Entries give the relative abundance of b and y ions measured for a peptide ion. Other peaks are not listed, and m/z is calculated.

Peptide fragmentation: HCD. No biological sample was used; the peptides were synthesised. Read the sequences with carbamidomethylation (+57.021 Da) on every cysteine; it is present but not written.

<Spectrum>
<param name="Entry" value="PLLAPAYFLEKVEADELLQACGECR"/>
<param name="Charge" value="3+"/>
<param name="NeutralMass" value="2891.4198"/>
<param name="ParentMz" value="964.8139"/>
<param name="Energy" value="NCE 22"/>
<data>
<ion mz="175.119" intensity="5" assignment="y1"/>
<ion mz="211.144" intensity="47" assignment="b2"/>
<ion mz="324.228" intensity="48" assignment="b3"/>
<ion mz="335.150" intensity="9" assignment="y2"/>
<ion mz="395.265" intensity="84" assignment="b4"/>
<ion mz="440.674" intensity="3" assignment="y7++"/>
<ion mz="464.192" intensity="5" assignment="y3"/>
<ion mz="492.318" intensity="3" assignment="b5"/>
<ion mz="497.216" intensity="5" assignment="y8++"/>
<ion mz="521.214" intensity="23" assignment="y4"/>
<ion mz="553.758" intensity="2" assignment="y9++"/>
<ion mz="563.355" intensity="3" assignment="b6"/>
<ion mz="671.892" intensity="6" assignment="b12++"/>
<ion mz="681.244" intensity="35" assignment="y5"/>
<ion mz="726.419" intensity="6" assignment="b7"/>
<ion mz="736.413" intensity="9" assignment="b13++"/>
<ion mz="752.281" intensity="40" assignment="y6"/>
<ion mz="771.932" intensity="4" assignment="b14++"/>
<ion mz="825.367" intensity="2" assignment="y14++"/>
<ion mz="829.445" intensity="13" assignment="b15++"/>
<ion mz="873.487" intensity="8" assignment="b8"/>
<ion mz="880.340" intensity="43" assignment="y7"/>
<ion mz="893.967" intensity="20" assignment="b16++"/>
<ion mz="950.509" intensity="32" assignment="b17++"/>
<ion mz="986.571" intensity="4" assignment="b9"/>
<ion mz="993.424" intensity="23" assignment="y8"/>
<ion mz="1007.051" intensity="32" assignment="b18++"/>
<ion mz="1010.477" intensity="3" assignment="y17++"/>
<ion mz="1071.080" intensity="21" assignment="b19++"/>
<ion mz="1084.012" intensity="4" assignment="y18++"/>
<ion mz="1106.599" intensity="21" assignment="b20++"/>
<ion mz="1115.614" intensity="7" assignment="b10"/>
<ion mz="1165.543" intensity="5" assignment="y19++"/>
<ion mz="1186.614" intensity="11" assignment="b21++"/>
<ion mz="1235.551" intensity="6" assignment="y10"/>
<ion mz="1249.588" intensity="100" assignment="y21++"/>
<ion mz="1279.646" intensity="3" assignment="b23++"/>
<ion mz="1285.107" intensity="31" assignment="y22++"/>
<ion mz="1341.649" intensity="46" assignment="y23++"/>
<ion mz="1350.578" intensity="5" assignment="y11"/>
<ion mz="1398.191" intensity="6" assignment="y24++"/>
<ion mz="1421.615" intensity="4" assignment="y12"/>
<ion mz="1550.657" intensity="3" assignment="y13"/>
</data>
</Spectrum>

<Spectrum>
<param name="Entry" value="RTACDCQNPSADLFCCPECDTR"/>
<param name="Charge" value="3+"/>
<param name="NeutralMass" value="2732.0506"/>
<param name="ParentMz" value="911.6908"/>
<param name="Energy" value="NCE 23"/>
<data>
<ion mz="175.119" intensity="5" assignment="y1"/>
<ion mz="276.167" intensity="16" assignment="y2"/>
<ion mz="329.193" intensity="4" assignment="b3"/>
<ion mz="382.644" intensity="2" assignment="b6++"/>
<ion mz="389.163" intensity="13" assignment="y6++"/>
<ion mz="391.194" intensity="5" assignment="y3"/>
<ion mz="446.674" intensity="3" assignment="b7++"/>
<ion mz="469.179" intensity="12" assignment="y7++"/>
<ion mz="489.224" intensity="4" assignment="b4"/>
<ion mz="503.695" intensity="13" assignment="b8++"/>
<ion mz="549.194" intensity="31" assignment="y8++"/>
<ion mz="551.224" intensity="11" assignment="y4"/>
<ion mz="552.221" intensity="6" assignment="b9++"/>
<ion mz="595.737" intensity="8" assignment="b10++"/>
<ion mz="604.251" intensity="7" assignment="b5"/>
<ion mz="622.728" intensity="29" assignment="y9++"/>
<ion mz="631.256" intensity="8" assignment="b11++"/>
<ion mz="679.270" intensity="5" assignment="y10++"/>
<ion mz="680.267" intensity="22" assignment="y5"/>
<ion mz="688.770" intensity="88" assignment="b12++"/>
<ion mz="736.784" intensity="15" assignment="y11++"/>
<ion mz="745.312" intensity="45" assignment="b13++"/>
<ion mz="764.281" intensity="7" assignment="b6"/>
<ion mz="772.302" intensity="3" assignment="y12++"/>
<ion mz="777.320" intensity="91" assignment="y6"/>
<ion mz="818.846" intensity="31" assignment="b14++"/>
<ion mz="864.345" intensity="49" assignment="y14++"/>
<ion mz="892.340" intensity="17" assignment="b7"/>
<ion mz="898.861" intensity="17" assignment="b15++"/>
<ion mz="921.366" intensity="4" assignment="y15++"/>
<ion mz="937.350" intensity="64" assignment="y7"/>
<ion mz="978.876" intensity="10" assignment="b16++"/>
<ion mz="1006.383" intensity="88" assignment="b8"/>
<ion mz="1091.924" intensity="2" assignment="b18++"/>
<ion mz="1097.381" intensity="100" assignment="y8"/>
<ion mz="1190.468" intensity="7" assignment="b10"/>
<ion mz="1244.449" intensity="73" assignment="y9"/>
<ion mz="1261.505" intensity="9" assignment="b11"/>
<ion mz="1357.533" intensity="10" assignment="y10"/>
<ion mz="1376.532" intensity="17" assignment="b12"/>
<ion mz="1472.560" intensity="20" assignment="y11"/>
<ion mz="1489.616" intensity="19" assignment="b13"/>
<ion mz="1543.597" intensity="10" assignment="y12"/>
<ion mz="1630.629" intensity="3" assignment="y13"/>
<ion mz="1636.684" intensity="12" assignment="b14"/>
<ion mz="1727.682" intensity="6" assignment="y14"/>
</data>
</Spectrum>

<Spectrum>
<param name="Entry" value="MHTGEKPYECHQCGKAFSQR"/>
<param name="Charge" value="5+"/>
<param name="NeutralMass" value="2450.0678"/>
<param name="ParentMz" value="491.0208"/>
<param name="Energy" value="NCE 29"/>
<data>
<ion mz="175.119" intensity="16" assignment="y1"/>
<ion mz="261.127" intensity="18" assignment="b7+++"/>
<ion mz="269.107" intensity="100" assignment="b2"/>
<ion mz="370.154" intensity="10" assignment="b3"/>
<ion mz="390.210" intensity="67" assignment="y3"/>
<ion mz="460.208" intensity="24" assignment="y11+++"/>
<ion mz="472.718" intensity="9" assignment="b8++"/>
<ion mz="477.235" intensity="36" assignment="y8++"/>
<ion mz="537.278" intensity="48" assignment="y4"/>
<ion mz="541.264" intensity="13" assignment="y9++"/>
<ion mz="556.218" intensity="26" assignment="b5"/>
<ion mz="557.577" intensity="29" assignment="y13+++"/>
<ion mz="589.928" intensity="98" assignment="y14+++"/>
<ion mz="608.315" intensity="54" assignment="y5"/>
<ion mz="609.793" intensity="22" assignment="y10++"/>
<ion mz="689.809" intensity="18" assignment="y11++"/>
<ion mz="728.330" intensity="10" assignment="y18+++"/>
<ion mz="754.330" intensity="28" assignment="y12++"/>
<ion mz="793.432" intensity="12" assignment="y7"/>
<ion mz="835.862" intensity="19" assignment="y13++"/>
<ion mz="884.388" intensity="22" assignment="y14++"/>
</data>
</Spectrum>

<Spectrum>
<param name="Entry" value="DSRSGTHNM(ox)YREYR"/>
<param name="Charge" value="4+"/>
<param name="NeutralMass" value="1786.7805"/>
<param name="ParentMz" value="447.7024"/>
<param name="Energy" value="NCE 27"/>
<data>
<ion mz="175.119" intensity="1" assignment="y1"/>
<ion mz="203.066" intensity="1" assignment="b2"/>
<ion mz="302.638" intensity="1" assignment="b6++"/>
<ion mz="338.182" intensity="4" assignment="y2"/>
<ion mz="359.167" intensity="1" assignment="b3"/>
<ion mz="371.167" intensity="4" assignment="b7++"/>
<ion mz="393.698" intensity="2" assignment="y5++"/>
<ion mz="395.514" intensity="9" assignment="y8+++"/>
<ion mz="428.189" intensity="3" assignment="b8++"/>
<ion mz="429.196" intensity="1" assignment="y9+++"/>
<ion mz="441.195" intensity="1" assignment="b11+++"/>
<ion mz="448.203" intensity="100" assignment="y10+++"/>
<ion mz="467.216" intensity="4" assignment="y6++"/>
<ion mz="467.225" intensity="4" assignment="y3"/>
<ion mz="477.214" intensity="2" assignment="y11+++"/>
<ion mz="484.209" intensity="2" assignment="b12+++"/>
<ion mz="501.707" intensity="1" assignment="b9++"/>
<ion mz="503.221" intensity="2" assignment="b5"/>
<ion mz="524.237" intensity="17" assignment="y7++"/>
<ion mz="529.248" intensity="1" assignment="y12+++"/>
<ion mz="538.564" intensity="1" assignment="b13+++"/>
<ion mz="558.258" intensity="1" assignment="y13+++"/>
<ion mz="583.238" intensity="1" assignment="b10++"/>
<ion mz="592.767" intensity="5" assignment="y8++"/>
<ion mz="604.269" intensity="6" assignment="b6"/>
</data>
</Spectrum>

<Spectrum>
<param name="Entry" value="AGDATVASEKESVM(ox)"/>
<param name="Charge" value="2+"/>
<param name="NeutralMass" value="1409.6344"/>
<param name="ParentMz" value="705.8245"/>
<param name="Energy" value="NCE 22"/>
<data>
<ion mz="166.053" intensity="70" assignment="y1"/>
<ion mz="244.093" intensity="11" assignment="b3"/>
<ion mz="265.122" intensity="16" assignment="y2"/>
<ion mz="315.130" intensity="15" assignment="b4"/>
<ion mz="352.154" intensity="5" assignment="y3"/>
<ion mz="416.178" intensity="21" assignment="b5"/>
<ion mz="481.196" intensity="2" assignment="y4"/>
<ion mz="498.239" intensity="6" assignment="y9++"/>
<ion mz="515.246" intensity="28" assignment="b6"/>
<ion mz="548.763" intensity="2" assignment="y10++"/>
<ion mz="573.767" intensity="2" assignment="b12++"/>
<ion mz="584.282" intensity="4" assignment="y11++"/>
<ion mz="586.283" intensity="18" assignment="b7"/>
<ion mz="609.291" intensity="14" assignment="y5"/>
<ion mz="623.302" intensity="3" assignment="b13++"/>
<ion mz="670.306" intensity="2" assignment="y13++"/>
<ion mz="673.315" intensity="7" assignment="b8"/>
<ion mz="738.334" intensity="15" assignment="y6"/>
<ion mz="802.358" intensity="5" assignment="b9"/>
<ion mz="825.366" intensity="48" assignment="y7"/>
<ion mz="896.403" intensity="100" assignment="y8"/>
<ion mz="930.453" intensity="2" assignment="b10"/>
<ion mz="995.471" intensity="39" assignment="y9"/>
<ion mz="1059.495" intensity="7" assignment="b11"/>
<ion mz="1096.519" intensity="21" assignment="y10"/>
<ion mz="1146.527" intensity="15" assignment="b12"/>
<ion mz="1167.556" intensity="2" assignment="y11"/>
<ion mz="1245.596" intensity="39" assignment="b13"/>
</data>
</Spectrum>

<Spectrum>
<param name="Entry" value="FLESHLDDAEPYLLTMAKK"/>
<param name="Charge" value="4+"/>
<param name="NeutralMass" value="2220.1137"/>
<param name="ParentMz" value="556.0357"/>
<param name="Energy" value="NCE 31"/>
<data>
<ion mz="147.113" intensity="21" assignment="y1"/>
<ion mz="261.160" intensity="26" assignment="b2"/>
<ion mz="275.208" intensity="17" assignment="y2"/>
<ion mz="289.670" intensity="4" assignment="y5++"/>
<ion mz="346.212" intensity="4" assignment="y6++"/>
<ion mz="346.245" intensity="20" assignment="y3"/>
<ion mz="402.754" intensity="3" assignment="y7++"/>
<ion mz="477.285" intensity="24" assignment="y4"/>
<ion mz="479.219" intensity="3" assignment="b8++"/>
<ion mz="484.286" intensity="3" assignment="y8++"/>
<ion mz="514.738" intensity="5" assignment="b9++"/>
<ion mz="532.812" intensity="65" assignment="y9++"/>
<ion mz="578.333" intensity="96" assignment="y5"/>
<ion mz="611.313" intensity="3" assignment="y16+++"/>
<ion mz="614.293" intensity="4" assignment="b5"/>
<ion mz="627.786" intensity="31" assignment="b11++"/>
<ion mz="654.328" intensity="8" assignment="y17+++"/>
<ion mz="690.366" intensity="3" assignment="y12++"/>
<ion mz="691.417" intensity="100" assignment="y6"/>
<ion mz="709.317" intensity="9" assignment="b12++"/>
<ion mz="727.377" intensity="4" assignment="b6"/>
<ion mz="747.879" intensity="3" assignment="y13++"/>
<ion mz="804.501" intensity="61" assignment="y7"/>
<ion mz="842.404" intensity="4" assignment="b7"/>
<ion mz="957.431" intensity="9" assignment="b8"/>
<ion mz="967.565" intensity="19" assignment="y8"/>
<ion mz="1028.468" intensity="29" assignment="b9"/>
<ion mz="1064.617" intensity="35" assignment="y9"/>
<ion mz="1157.511" intensity="55" assignment="b10"/>
</data>
</Spectrum>

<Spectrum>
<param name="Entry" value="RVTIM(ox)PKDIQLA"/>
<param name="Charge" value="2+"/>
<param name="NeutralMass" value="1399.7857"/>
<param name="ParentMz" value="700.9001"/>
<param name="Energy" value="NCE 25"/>
<data>
<ion mz="203.139" intensity="4" assignment="y2"/>
<ion mz="256.177" intensity="5" assignment="b2"/>
<ion mz="331.198" intensity="11" assignment="y3"/>
<ion mz="357.224" intensity="3" assignment="b3"/>
<ion mz="444.282" intensity="4" assignment="y4"/>
<ion mz="470.309" intensity="15" assignment="b4"/>
<ion mz="479.263" intensity="9" assignment="b8++"/>
<ion mz="535.805" intensity="11" assignment="b9++"/>
<ion mz="599.834" intensity="49" assignment="b10++"/>
<ion mz="617.344" intensity="74" assignment="b5"/>
<ion mz="656.376" intensity="100" assignment="b11++"/>
<ion mz="784.456" intensity="17" assignment="y7"/>
<ion mz="842.492" intensity="12" assignment="b7"/>
<ion mz="931.492" intensity="3" assignment="y8"/>
<ion mz="957.519" intensity="16" assignment="b8"/>
<ion mz="1070.603" intensity="22" assignment="b9"/>
<ion mz="1198.661" intensity="3" assignment="b10"/>
</data>
</Spectrum>

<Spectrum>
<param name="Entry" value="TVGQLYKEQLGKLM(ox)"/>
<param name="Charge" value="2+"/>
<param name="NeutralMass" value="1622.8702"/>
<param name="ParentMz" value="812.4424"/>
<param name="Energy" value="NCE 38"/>
<data>
<ion mz="166.053" intensity="100" assignment="y1"/>
<ion mz="201.123" intensity="43" assignment="b2"/>
<ion mz="258.145" intensity="8" assignment="b3"/>
<ion mz="279.137" intensity="28" assignment="y2"/>
<ion mz="386.203" intensity="17" assignment="b4"/>
<ion mz="407.232" intensity="9" assignment="y3"/>
<ion mz="464.254" intensity="21" assignment="y4"/>
<ion mz="481.771" intensity="2" assignment="y8++"/>
<ion mz="499.287" intensity="10" assignment="b5"/>
<ion mz="563.302" intensity="2" assignment="y9++"/>
<ion mz="577.338" intensity="8" assignment="y5"/>
<ion mz="662.351" intensity="8" assignment="b6"/>
<ion mz="705.396" intensity="2" assignment="y6"/>
<ion mz="712.384" intensity="2" assignment="y12++"/>
<ion mz="834.439" intensity="6" assignment="y7"/>
<ion mz="919.488" intensity="4" assignment="b8"/>
<ion mz="962.534" intensity="5" assignment="y8"/>
<ion mz="1047.547" intensity="4" assignment="b9"/>
<ion mz="1125.597" intensity="6" assignment="y9"/>
<ion mz="1160.631" intensity="2" assignment="b10"/>
<ion mz="1238.681" intensity="2" assignment="y10"/>
</data>
</Spectrum>

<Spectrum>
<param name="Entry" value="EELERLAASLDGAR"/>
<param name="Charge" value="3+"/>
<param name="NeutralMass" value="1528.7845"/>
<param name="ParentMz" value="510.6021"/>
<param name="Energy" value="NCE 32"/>
<data>
<ion mz="175.119" intensity="13" assignment="y1"/>
<ion mz="259.092" intensity="6" assignment="b2"/>
<ion mz="266.148" intensity="4" assignment="y5++"/>
<ion mz="303.178" intensity="40" assignment="y3"/>
<ion mz="418.204" intensity="100" assignment="y4"/>
<ion mz="515.294" intensity="14" assignment="y10++"/>
<ion mz="531.289" intensity="25" assignment="y5"/>
<ion mz="579.815" intensity="17" assignment="y11++"/>
<ion mz="618.321" intensity="30" assignment="y6"/>
<ion mz="636.357" intensity="55" assignment="y12++"/>
<ion mz="657.320" intensity="2" assignment="b5"/>
<ion mz="678.344" intensity="3" assignment="b13++"/>
<ion mz="689.358" intensity="23" assignment="y7"/>
<ion mz="700.878" intensity="8" assignment="y13++"/>
<ion mz="760.395" intensity="7" assignment="y8"/>
<ion mz="841.441" intensity="2" assignment="b7"/>
<ion mz="873.479" intensity="2" assignment="y9"/>
<ion mz="912.479" intensity="2" assignment="b8"/>
<ion mz="999.511" intensity="7" assignment="b9"/>
</data>
</Spectrum>

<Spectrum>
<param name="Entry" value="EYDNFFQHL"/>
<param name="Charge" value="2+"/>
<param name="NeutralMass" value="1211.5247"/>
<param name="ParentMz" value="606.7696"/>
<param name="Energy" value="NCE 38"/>
<data>
<ion mz="132.102" intensity="2" assignment="y1"/>
<ion mz="269.161" intensity="100" assignment="y2"/>
<ion mz="293.113" intensity="2" assignment="b2"/>
<ion mz="397.219" intensity="9" assignment="y3"/>
<ion mz="544.288" intensity="18" assignment="y4"/>
<ion mz="691.356" intensity="10" assignment="y5"/>
<ion mz="805.399" intensity="3" assignment="y6"/>
<ion mz="920.426" intensity="7" assignment="y7"/>
</data>
</Spectrum>

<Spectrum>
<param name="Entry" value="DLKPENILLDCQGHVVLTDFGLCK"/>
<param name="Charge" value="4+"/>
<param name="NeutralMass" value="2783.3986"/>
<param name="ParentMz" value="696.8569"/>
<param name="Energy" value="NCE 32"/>
<data>
<ion mz="147.113" intensity="7" assignment="y1"/>
<ion mz="229.118" intensity="11" assignment="b2"/>
<ion mz="307.143" intensity="34" assignment="y2"/>
<ion mz="349.179" intensity="7" assignment="b6++"/>
<ion mz="357.213" intensity="4" assignment="b3"/>
<ion mz="405.721" intensity="5" assignment="b7++"/>
<ion mz="420.228" intensity="6" assignment="y3"/>
<ion mz="462.263" intensity="3" assignment="b8++"/>
<ion mz="477.242" intensity="20" assignment="y8++"/>
<ion mz="477.249" intensity="20" assignment="y4"/>
<ion mz="624.317" intensity="34" assignment="y5"/>
<ion mz="644.840" intensity="5" assignment="y11++"/>
<ion mz="673.350" intensity="5" assignment="y12++"/>
<ion mz="737.380" intensity="6" assignment="y13++"/>
<ion mz="739.344" intensity="17" assignment="y6"/>
<ion mz="810.436" intensity="87" assignment="b7"/>
<ion mz="817.395" intensity="32" assignment="y14++"/>
<ion mz="817.404" intensity="32" assignment="b14++"/>
<ion mz="840.392" intensity="24" assignment="y7"/>
<ion mz="852.770" intensity="3" assignment="y22+++"/>
<ion mz="866.938" intensity="14" assignment="b15++"/>
<ion mz="874.908" intensity="59" assignment="y15++"/>
<ion mz="916.472" intensity="7" assignment="b16++"/>
<ion mz="923.520" intensity="24" assignment="b8"/>
<ion mz="931.450" intensity="100" assignment="y16++"/>
<ion mz="953.476" intensity="27" assignment="y8"/>
<ion mz="973.014" intensity="3" assignment="b17++"/>
<ion mz="987.992" intensity="28" assignment="y17++"/>
<ion mz="1036.604" intensity="2" assignment="b9"/>
<ion mz="1052.544" intensity="27" assignment="y9"/>
<ion mz="1151.613" intensity="18" assignment="y10"/>
<ion mz="1151.631" intensity="18" assignment="b10"/>
<ion mz="1288.672" intensity="4" assignment="y11"/>
<ion mz="1345.693" intensity="6" assignment="y12"/>
</data>
</Spectrum>

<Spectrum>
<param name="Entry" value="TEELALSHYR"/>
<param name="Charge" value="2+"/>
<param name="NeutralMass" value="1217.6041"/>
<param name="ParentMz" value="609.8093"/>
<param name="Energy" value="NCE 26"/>
<data>
<ion mz="175.119" intensity="7" assignment="y1"/>
<ion mz="231.098" intensity="57" assignment="b2"/>
<ion mz="338.182" intensity="18" assignment="y2"/>
<ion mz="360.140" intensity="62" assignment="b3"/>
<ion mz="373.701" intensity="3" assignment="y6++"/>
<ion mz="430.243" intensity="12" assignment="y7++"/>
<ion mz="473.224" intensity="21" assignment="b4"/>
<ion mz="475.241" intensity="18" assignment="y3"/>
<ion mz="494.764" intensity="45" assignment="y8++"/>
<ion mz="544.261" intensity="24" assignment="b5"/>
<ion mz="559.285" intensity="19" assignment="y9++"/>
<ion mz="562.273" intensity="63" assignment="y4"/>
<ion mz="657.345" intensity="9" assignment="b6"/>
<ion mz="675.357" intensity="63" assignment="y5"/>
<ion mz="744.377" intensity="3" assignment="b7"/>
<ion mz="746.394" intensity="100" assignment="y6"/>
<ion mz="859.478" intensity="49" assignment="y7"/>
<ion mz="881.436" intensity="4" assignment="b8"/>
<ion mz="988.521" intensity="63" assignment="y8"/>
<ion mz="1044.500" intensity="6" assignment="b9"/>
<ion mz="1117.564" intensity="2" assignment="y9"/>
</data>
</Spectrum>

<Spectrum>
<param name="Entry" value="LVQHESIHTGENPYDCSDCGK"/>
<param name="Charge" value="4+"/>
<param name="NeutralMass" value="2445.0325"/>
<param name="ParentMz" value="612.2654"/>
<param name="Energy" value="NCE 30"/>
<data>
<ion mz="147.113" intensity="1" assignment="y1"/>
<ion mz="204.134" intensity="2" assignment="y2"/>
<ion mz="213.160" intensity="2" assignment="b2"/>
<ion mz="341.218" intensity="1" assignment="b3"/>
<ion mz="363.631" intensity="2" assignment="y6++"/>
<ion mz="364.165" intensity="6" assignment="y3"/>
<ion mz="421.144" intensity="1" assignment="y7++"/>
<ion mz="449.221" intensity="2" assignment="b12+++"/>
<ion mz="472.751" intensity="1" assignment="b8++"/>
<ion mz="478.277" intensity="1" assignment="b4"/>
<ion mz="479.192" intensity="4" assignment="y4"/>
<ion mz="481.572" intensity="1" assignment="b13+++"/>
<ion mz="523.275" intensity="2" assignment="b9++"/>
<ion mz="551.202" intensity="3" assignment="y9++"/>
<ion mz="551.786" intensity="1" assignment="b10++"/>
<ion mz="566.224" intensity="9" assignment="y5"/>
<ion mz="607.320" intensity="2" assignment="b5"/>
<ion mz="616.307" intensity="12" assignment="b11++"/>
<ion mz="673.328" intensity="100" assignment="b12++"/>
<ion mz="694.352" intensity="1" assignment="b6"/>
<ion mz="721.855" intensity="3" assignment="b13++"/>
<ion mz="726.255" intensity="13" assignment="y6"/>
<ion mz="803.386" intensity="1" assignment="b14++"/>
<ion mz="807.436" intensity="1" assignment="b7"/>
<ion mz="841.281" intensity="33" assignment="y7"/>
<ion mz="860.900" intensity="2" assignment="b15++"/>
<ion mz="944.495" intensity="1" assignment="b8"/>
<ion mz="1004.345" intensity="2" assignment="y8"/>
</data>
</Spectrum>

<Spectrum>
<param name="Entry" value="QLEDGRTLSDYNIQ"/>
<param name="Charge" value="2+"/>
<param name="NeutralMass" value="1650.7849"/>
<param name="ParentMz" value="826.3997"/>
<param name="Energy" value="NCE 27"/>
<data>
<ion mz="147.076" intensity="94" assignment="y1"/>
<ion mz="242.150" intensity="39" assignment="b2"/>
<ion mz="260.160" intensity="64" assignment="y2"/>
<ion mz="371.193" intensity="23" assignment="b3"/>
<ion mz="374.203" intensity="8" assignment="y3"/>
<ion mz="486.219" intensity="5" assignment="b4"/>
<ion mz="558.270" intensity="8" assignment="b10++"/>
<ion mz="639.802" intensity="24" assignment="b11++"/>
<ion mz="696.823" intensity="100" assignment="b12++"/>
<ion mz="699.342" intensity="4" assignment="b6"/>
<ion mz="753.365" intensity="34" assignment="b13++"/>
<ion mz="800.390" intensity="9" assignment="b7"/>
<ion mz="913.474" intensity="14" assignment="b8"/>
<ion mz="1000.506" intensity="8" assignment="b9"/>
<ion mz="1115.533" intensity="32" assignment="b10"/>
<ion mz="1166.580" intensity="18" assignment="y10"/>
<ion mz="1278.596" intensity="27" assignment="b11"/>
<ion mz="1281.607" intensity="27" assignment="y11"/>
<ion mz="1392.639" intensity="74" assignment="b12"/>
<ion mz="1410.650" intensity="40" assignment="y12"/>
<ion mz="1505.723" intensity="27" assignment="b13"/>
<ion mz="1523.734" intensity="3" assignment="y13"/>
</data>
</Spectrum>